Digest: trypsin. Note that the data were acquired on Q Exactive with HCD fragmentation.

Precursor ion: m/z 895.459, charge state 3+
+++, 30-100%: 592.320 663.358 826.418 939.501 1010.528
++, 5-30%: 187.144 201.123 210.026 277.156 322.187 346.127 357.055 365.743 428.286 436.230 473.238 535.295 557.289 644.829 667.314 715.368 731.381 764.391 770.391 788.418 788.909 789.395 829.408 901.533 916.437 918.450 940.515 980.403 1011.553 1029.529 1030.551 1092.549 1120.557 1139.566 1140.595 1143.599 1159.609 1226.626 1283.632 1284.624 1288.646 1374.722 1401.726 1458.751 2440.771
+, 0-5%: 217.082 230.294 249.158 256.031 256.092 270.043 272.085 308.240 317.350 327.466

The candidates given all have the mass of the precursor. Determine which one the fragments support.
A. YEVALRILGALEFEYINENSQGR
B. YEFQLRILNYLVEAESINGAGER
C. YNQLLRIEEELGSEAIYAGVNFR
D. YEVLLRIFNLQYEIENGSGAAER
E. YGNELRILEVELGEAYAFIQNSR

The answer is C.

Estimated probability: 99%
Peak identities: 217.08 [internal-SE], 249.16 [internal-IY-CO], 277.16 [internal-IY], 322.19 [y(2)+], 436.23 [y(3)+], 535.30 [y(4)+], 592.32 [y(5)+], 644.83 [b(10)++], 663.36 [y(6)+], 764.39 [b(13)-H2O++], 826.42 [y(7)+], 829.41 [b(14)-NH3++], 901.53 [b(7)+], 939.50 [y(8)+], 1010.53 [y(9)+], 1030.55 [b(8)+], 1139.57 [y(10)+], 1159.61 [b(9)+], 1226.63 [y(11)+], 1283.63 [y(12)+], 1284.62 [y(12)+ 13C], 1288.65 [b(10)+], 1401.73 [b(11)+], 1458.75 [b(12)+]